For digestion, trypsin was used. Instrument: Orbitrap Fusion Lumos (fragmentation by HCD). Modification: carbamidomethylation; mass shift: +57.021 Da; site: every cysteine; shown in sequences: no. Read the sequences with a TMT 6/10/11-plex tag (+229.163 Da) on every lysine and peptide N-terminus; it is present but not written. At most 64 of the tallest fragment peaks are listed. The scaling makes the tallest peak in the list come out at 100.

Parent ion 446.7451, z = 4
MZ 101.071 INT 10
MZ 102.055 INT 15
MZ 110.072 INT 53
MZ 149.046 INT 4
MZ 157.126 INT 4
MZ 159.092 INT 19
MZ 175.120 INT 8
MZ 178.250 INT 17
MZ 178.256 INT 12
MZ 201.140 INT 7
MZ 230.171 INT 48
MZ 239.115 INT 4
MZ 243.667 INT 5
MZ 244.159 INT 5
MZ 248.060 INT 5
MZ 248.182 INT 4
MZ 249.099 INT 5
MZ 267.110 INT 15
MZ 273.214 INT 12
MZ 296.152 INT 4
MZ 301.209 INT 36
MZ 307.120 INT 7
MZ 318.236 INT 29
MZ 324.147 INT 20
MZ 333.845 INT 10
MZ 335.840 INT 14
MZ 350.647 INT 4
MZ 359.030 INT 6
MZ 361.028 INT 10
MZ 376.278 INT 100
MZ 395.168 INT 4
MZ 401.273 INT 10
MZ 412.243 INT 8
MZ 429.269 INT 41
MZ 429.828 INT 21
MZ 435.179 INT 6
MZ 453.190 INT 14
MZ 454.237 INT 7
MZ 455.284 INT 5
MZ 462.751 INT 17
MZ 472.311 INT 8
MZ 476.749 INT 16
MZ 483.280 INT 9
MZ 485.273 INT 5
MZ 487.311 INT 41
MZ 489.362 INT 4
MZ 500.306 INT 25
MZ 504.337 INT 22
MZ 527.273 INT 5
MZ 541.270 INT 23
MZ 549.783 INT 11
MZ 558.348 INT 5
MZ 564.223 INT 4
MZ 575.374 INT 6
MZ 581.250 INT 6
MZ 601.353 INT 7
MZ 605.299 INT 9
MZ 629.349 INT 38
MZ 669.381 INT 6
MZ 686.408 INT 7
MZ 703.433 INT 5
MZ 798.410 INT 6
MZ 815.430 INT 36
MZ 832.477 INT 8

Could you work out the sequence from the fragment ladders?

Charge 4+ and m/z 446.7451 put the neutral mass of the precursor at 1782.951 Da.

In the y series, reading runs from the C-terminus and begins at water plus a proton (19.018):
y1 376.278: +357.260 = K(+229.16)
y2 504.337: +128.059 = Q
y3 575.374: +71.037 = A
y4 703.433: +128.059 = Q
y5 832.477: +129.044 = E
What is left from the last y ion to MH+: 951.48 = an unresolved gap

With a proton (1.007) as the starting point, the b ladder from the N-terminus reads:
b1 301.209: +300.202 = A with the terminal +229.16
b2 429.269: +128.060 = Q
b3 500.306: +71.037 = A
b4 629.349: +129.043 = E
b5 815.430: +186.081 = W

Joining the ladders at b 815.430 and y 832.477: 137.06 = H

The peptide that matches is AQAEWHEQAQK, with a calculated mass of 1782.942 Da.

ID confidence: almost certain, 99%
Peaks accounted for: 101.071 is imm Q, 102.055 is imm E, 110.072 is imm H, 159.092 is imm W, 230.171 is whole tag, 239.115 is internal HE-CO, 244.159 is y2-NH3++, 249.099 is internal HE-H2O, 267.110 is internal HE, 273.214 is a1, 296.152 is internal WH-CO, 301.209 is b1, 324.147 is internal WH, 376.278 is y1, 395.168 is internal HEQ, 401.273 is a2, 412.243 is b2-NH3, 429.269 is b2, 435.179 is internal EWH-H2O, 453.190 is internal EWH, 472.311 is a3, 476.749 is b6++, 483.280 is b3-NH3, 485.273 is y6++, 487.311 is y2-NH3, 500.306 is b3, 504.337 is y2, 541.270 is b7++, 558.348 is y3-NH3, 575.374 is y3, 581.250 is internal WHEQ, 601.353 is a4, 605.299 is b8++, 629.349 is b4, 686.408 is y4-NH3, 703.433 is y4, 798.410 is b5-NH3, 815.430 is b5, 832.477 is y5